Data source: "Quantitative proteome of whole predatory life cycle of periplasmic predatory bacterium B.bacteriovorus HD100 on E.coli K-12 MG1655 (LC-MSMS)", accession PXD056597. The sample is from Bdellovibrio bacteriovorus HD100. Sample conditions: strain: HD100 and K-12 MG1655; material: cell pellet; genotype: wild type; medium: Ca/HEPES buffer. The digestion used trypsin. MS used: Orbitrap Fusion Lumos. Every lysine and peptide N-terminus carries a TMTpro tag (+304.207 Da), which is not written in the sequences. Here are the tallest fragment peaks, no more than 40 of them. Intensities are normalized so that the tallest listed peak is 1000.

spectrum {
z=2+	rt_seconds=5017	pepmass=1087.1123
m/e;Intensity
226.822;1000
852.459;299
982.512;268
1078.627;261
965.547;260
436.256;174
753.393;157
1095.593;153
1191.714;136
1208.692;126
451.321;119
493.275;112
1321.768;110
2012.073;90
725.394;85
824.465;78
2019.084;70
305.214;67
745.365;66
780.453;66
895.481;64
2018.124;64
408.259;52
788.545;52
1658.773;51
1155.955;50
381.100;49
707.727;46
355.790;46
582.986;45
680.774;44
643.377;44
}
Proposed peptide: MGPYVLIISDNNTK (prob. 99%)
Mods: only the fixed ones; Molecular formula: C85[13C]14H163N19[15N]4O28S; Mass error: -0.4 ppm; Share of listed intensity explained: 60%; Bond coverage: 10 of 13; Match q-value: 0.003; Protein match: Transketolase-like pyrimidine-binding domain-containing protein (Bd3475, Q6MHR5); Species: Bdellovibrio bacteriovorus; Measured neutral mass: 2172.210 Da; Residues the ladder does not order: P3-Y4, N11-T13
Ion assignments: {"305.214": "whole tag", "408.259": "a1+", "436.256": "b1+", "451.321": "y1+", "493.275": "b2+", "725.394": "a4+", "753.393": "b4+", "780.453": "y4+", "824.465": "a5+", "852.459": "b5+", "895.481": "y5+", "965.547": "b6+", "982.512": "y6+", "1078.627": "b7+", "1095.593": "y7+", "1191.714": "b8+", "1208.692": "y8+", "1321.768": "y9+"}